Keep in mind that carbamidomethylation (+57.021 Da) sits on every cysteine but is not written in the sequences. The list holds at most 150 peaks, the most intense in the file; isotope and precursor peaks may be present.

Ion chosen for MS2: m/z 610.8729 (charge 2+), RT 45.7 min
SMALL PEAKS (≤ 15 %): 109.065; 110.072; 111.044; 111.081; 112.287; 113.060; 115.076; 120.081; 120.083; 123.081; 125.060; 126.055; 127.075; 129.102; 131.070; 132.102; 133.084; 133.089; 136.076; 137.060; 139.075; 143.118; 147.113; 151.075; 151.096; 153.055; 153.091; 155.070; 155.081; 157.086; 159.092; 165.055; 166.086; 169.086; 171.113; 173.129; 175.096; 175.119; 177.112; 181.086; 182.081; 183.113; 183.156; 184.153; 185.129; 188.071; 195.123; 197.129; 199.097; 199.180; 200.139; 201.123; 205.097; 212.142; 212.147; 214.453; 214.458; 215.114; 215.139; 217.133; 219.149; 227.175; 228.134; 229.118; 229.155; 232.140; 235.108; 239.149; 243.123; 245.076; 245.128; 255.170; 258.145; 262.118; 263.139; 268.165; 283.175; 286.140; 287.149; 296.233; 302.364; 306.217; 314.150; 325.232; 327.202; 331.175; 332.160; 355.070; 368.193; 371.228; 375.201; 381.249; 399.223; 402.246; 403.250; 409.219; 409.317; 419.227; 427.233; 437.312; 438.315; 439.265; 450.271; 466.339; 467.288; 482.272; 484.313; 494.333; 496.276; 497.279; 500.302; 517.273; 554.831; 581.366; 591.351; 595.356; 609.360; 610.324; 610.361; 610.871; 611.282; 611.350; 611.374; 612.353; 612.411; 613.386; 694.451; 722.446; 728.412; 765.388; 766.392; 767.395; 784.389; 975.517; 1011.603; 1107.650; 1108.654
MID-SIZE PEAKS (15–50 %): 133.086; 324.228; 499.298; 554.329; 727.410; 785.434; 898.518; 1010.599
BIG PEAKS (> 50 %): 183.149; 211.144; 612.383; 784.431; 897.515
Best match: LPILGDIPGIGR
P(correct): 99%
Molecular formula: C56H97N15O15; Calculated monoisotopic mass: 1219.7289 Da; Mass error: +2.0 ppm; Explained intensity: 72%; Backbone bonds with an ion: 9 of 11; Order not shown by the fragments: D6-I7, G9-I10
Ions assigned: 143.12 is internal LG-28, 155.08 is internal PG, 171.11 is internal LG, 175.12 is y1, 183.15 is a2, 184.15 is a2 isotope, 199.18 is internal IL-28, 201.12 is internal DI-28, 211.14 is b2, 212.15 is b2 isotope, 215.11 is y2-17, 227.18 is internal IL, 228.13 is internal GIG, 229.12 is internal DI, 232.14 is y2, 268.17 is internal IPG, 286.14 is internal LGD, 296.23 is a3, 306.22 is b3-18, 324.23 is b3, 325.23 is b3 isotope, 381.25 is internal PILG, 399.22 is internal ILGD, 402.25 is y4, 403.25 is y4 isotope, 409.32 is a4, 437.31 is b4, 438.32 is b4 isotope, 466.34 is a5, 482.27 is y5-17, 494.33 is b5, 496.28 is internal PILGD, 497.28 is internal PILGD isotope, 499.30 is y5, 500.30 is y5 isotope, 554.33 is y11^2, 554.83 is y11^2 isotope, 591.35 is b6-18, 595.36 is y6-17, 609.36 is internal PILGDI, 610.36 is internal PILGDI isotope, 610.87 is precursor^2, 611.37 is precursor^2 isotope, 694.45 is a7, 722.45 is b7, 727.41 is y7, 728.41 is y7 isotope, 784.43 is y8, 785.43 is y8 isotope, 897.52 is y9, 898.52 is y9 isotope, 1010.60 is y10, 1011.60 is y10 isotope, 1107.65 is y11, 1108.65 is y11 isotope

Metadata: Sample from Legionella pneumophila. Protease used: trypsin. Mass spectrometer: Q Exactive. Fragmentation method: HCD.